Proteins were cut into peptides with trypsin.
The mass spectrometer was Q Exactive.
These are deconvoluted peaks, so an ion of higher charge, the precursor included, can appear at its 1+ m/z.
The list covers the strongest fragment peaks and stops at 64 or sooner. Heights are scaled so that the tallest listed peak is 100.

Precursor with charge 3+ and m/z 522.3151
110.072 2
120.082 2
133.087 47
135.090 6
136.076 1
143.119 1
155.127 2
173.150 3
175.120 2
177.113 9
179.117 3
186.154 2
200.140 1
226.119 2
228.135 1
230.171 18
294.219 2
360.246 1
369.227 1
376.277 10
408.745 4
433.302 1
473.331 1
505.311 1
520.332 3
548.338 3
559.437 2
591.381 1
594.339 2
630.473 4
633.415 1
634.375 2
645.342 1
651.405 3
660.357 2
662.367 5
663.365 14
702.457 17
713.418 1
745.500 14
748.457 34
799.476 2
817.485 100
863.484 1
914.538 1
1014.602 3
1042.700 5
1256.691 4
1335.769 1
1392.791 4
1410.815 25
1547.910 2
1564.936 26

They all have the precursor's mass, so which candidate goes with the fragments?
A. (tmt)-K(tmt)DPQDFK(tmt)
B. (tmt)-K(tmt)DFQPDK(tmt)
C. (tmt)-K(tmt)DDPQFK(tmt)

(C)

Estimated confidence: 0.98
Ion assignments: {"120.08": "Imm-F", "226.12": "internal PQ", "230.17": "cleaved tag", "294.22": "b1²⁺", "376.28": "y1", "559.44": "a1", "634.38": "y3-NH3", "651.41": "y3", "702.46": "b2", "748.46": "y4", "799.48": "b3-H2O", "817.49": "b3", "863.48": "y5", "914.54": "b4", "1564.94": "p"}